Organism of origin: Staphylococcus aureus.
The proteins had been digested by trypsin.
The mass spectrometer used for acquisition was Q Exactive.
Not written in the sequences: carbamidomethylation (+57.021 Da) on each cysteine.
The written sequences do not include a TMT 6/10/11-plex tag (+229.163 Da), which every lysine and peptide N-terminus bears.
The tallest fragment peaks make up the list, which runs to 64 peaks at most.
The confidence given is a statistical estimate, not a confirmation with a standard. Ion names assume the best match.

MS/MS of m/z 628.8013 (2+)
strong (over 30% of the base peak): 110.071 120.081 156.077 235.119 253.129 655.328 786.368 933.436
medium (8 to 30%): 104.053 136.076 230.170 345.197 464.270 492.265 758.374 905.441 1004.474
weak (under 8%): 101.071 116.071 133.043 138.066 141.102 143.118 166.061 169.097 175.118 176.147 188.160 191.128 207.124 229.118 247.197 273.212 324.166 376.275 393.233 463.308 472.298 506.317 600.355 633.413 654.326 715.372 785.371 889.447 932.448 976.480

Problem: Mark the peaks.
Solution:
y1 +H: 156.077
y2 +P: 253.129
y3 +A: 324.166
b1 +D: 345.197
b2 +F: 492.265
b3 +Y: 655.328
b4 +M: 786.368
b5 +F: 933.436
b6 +A: 1004.474
y1-18: 138.066
y2-18: 235.119
a2: 464.270
a4: 758.374
a5: 905.441
a6: 976.480
AP-28 internal: 141.102
AP internal: 169.097
imm M: 104.053
imm H: 110.071
imm F: 120.081
imm Y: 136.076
tag ion: 230.170

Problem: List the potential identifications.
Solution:
1. DFYMFAPH, probability 99%

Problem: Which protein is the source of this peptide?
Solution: Ribonucleoside-diphosphate reductase (rir1, Q9Z5C8), residues 315 to 322; number of other genes with the same peptide: 6.